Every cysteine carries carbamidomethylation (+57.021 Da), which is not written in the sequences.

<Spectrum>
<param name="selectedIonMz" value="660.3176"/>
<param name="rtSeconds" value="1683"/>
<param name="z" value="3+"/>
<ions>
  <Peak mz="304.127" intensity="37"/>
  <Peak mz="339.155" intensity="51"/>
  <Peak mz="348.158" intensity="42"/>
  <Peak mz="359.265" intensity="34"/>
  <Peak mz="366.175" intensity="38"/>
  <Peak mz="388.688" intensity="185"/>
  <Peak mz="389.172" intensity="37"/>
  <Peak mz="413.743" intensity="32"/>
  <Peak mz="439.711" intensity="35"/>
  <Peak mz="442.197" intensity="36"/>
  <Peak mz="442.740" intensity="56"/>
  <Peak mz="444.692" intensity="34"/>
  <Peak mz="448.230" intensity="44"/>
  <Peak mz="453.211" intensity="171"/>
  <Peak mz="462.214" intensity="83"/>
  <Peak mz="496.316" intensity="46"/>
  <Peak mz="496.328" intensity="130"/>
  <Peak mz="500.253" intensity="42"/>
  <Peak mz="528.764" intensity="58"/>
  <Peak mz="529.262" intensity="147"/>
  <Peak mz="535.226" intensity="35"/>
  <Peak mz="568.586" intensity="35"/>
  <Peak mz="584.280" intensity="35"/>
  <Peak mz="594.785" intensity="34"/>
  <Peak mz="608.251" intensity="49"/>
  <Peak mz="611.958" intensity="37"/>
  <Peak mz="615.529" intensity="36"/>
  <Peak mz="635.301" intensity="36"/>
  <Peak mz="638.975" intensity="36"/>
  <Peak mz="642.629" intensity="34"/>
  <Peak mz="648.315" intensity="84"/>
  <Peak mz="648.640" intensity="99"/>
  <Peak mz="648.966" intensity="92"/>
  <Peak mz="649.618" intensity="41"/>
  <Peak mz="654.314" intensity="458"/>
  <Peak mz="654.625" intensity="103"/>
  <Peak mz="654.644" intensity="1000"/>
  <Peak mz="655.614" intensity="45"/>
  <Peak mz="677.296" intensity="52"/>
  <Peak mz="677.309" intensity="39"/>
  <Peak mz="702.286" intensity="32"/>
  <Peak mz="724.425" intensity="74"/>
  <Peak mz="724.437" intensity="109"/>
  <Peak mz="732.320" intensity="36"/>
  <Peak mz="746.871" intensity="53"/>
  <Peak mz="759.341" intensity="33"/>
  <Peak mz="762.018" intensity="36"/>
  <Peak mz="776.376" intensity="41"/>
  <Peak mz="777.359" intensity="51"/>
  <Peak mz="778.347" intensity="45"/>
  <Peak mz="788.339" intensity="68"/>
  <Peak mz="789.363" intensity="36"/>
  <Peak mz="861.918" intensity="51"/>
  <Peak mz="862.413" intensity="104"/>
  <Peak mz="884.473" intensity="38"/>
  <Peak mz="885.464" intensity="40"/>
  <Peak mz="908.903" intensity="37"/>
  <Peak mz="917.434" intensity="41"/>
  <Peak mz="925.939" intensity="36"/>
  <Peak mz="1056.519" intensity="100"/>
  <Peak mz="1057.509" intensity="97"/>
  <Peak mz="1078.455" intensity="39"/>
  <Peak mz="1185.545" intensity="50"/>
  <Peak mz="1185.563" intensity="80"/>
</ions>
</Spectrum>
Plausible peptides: {"QQTQ[Deamidated]HAVEGDCDIHVLK": 0.85, "QQ[Deamidated]TQHAVEGDCDIHVLK": 0.10}
Modified residues: deamidation on Q4
Elemental formula: C82H131N25O30S
Theoretical neutral mass: 1977.9214 Da
Share of listed intensity explained: 63%
Cleavages seen: 11 of 16
Order not shown by the fragments: T3-Q4, H5-A6, D12-I13, V15-K17
Peak labels (top candidate): 359.265 y3, 496.328 y4, 724.437 y6, 884.473 y7, 442.740 y7^2+, 500.253 y8^2+, 1056.519 y9, 528.764 y9^2+, 1185.563 y10, 746.871 y13^2+, 861.918 y15^2+, 925.939 y16^2+, 348.158 b6^2+, 462.214 b8^2+, 584.280 y10-H2O^2+, 917.434 y16-NH3^2+, 304.127 b5-NH3^2+, 677.296 b6-H2O, 339.155 b6-H2O^2+, 776.376 b7-H2O, 777.359 b7-NH3, 388.688 b7-H2O^2+, 453.211 b8-H2O^2+, 1078.455 b10-NH3, 654.314 p-H2O^3+, 654.644 p-NH3^3+, 862.413 y15^2+ iso1

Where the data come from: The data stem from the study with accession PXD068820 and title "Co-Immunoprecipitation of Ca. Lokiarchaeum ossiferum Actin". The sample was taken from Candidatus Lokiarchaeum ossiferum. Proteins were cut into peptides with trypsin. The mass spectrometer used for acquisition was timsTOF HT.